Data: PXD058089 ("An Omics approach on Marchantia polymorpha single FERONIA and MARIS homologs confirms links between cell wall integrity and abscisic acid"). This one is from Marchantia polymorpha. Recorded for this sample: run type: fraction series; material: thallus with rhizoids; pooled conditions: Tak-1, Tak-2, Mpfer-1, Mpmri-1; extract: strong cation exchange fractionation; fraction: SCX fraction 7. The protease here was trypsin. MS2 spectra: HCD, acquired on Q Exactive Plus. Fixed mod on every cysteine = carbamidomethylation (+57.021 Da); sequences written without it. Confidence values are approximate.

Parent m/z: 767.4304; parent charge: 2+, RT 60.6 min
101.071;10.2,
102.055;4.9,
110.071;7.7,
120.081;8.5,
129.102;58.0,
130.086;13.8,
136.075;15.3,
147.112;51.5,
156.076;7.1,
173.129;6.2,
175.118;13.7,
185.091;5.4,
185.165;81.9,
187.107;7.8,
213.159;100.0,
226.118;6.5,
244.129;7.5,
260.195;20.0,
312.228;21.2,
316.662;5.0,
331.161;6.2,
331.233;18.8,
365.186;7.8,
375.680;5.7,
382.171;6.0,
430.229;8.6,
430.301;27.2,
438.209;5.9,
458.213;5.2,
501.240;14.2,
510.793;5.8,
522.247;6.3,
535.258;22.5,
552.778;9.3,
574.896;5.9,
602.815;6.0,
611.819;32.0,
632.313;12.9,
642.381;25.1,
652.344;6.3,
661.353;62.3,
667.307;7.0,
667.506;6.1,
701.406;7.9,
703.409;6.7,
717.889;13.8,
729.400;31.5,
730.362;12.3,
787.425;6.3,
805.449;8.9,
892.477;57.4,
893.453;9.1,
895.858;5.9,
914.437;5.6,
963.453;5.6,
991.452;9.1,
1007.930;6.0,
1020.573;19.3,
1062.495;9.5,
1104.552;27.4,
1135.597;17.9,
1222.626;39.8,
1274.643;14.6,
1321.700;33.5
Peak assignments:
129.102  y1-H2O
130.086  y1-NH3
136.075  Imm-Y
147.112  y1
185.091  internal SP
185.165  a2
187.107  internal VS
213.159  b2
244.129  internal DK
260.195  y2
312.228  b3
331.161  internal SDK
331.233  y3
430.229  internal VSDK
430.301  y4
510.793  y9(2+)
552.778  b10(2+)
602.815  y11-H2O(2+)
611.819  y11(2+)
642.381  b6
652.344  y12-H2O(2+)
661.353  y12(2+)
717.889  y13(2+)
787.425  b7-H2O
805.449  b7
892.477  b8
1020.573  y9
1104.552  b10
1135.597  y10
1222.626  y11
1274.643  b12
1321.700  y12
Likeliest peptide: VIVSDKYSPDVAIK (confidence 99%)
Modified residues: none; Chemical formula: C70H116N16O22; Calculated monoisotopic mass: 1532.8450 Da; Precursor error: +0.8 ppm; Matched intensity: 74%; Bonds covered: 12 of 13; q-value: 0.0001; Residues the ladder does not order: P9-D10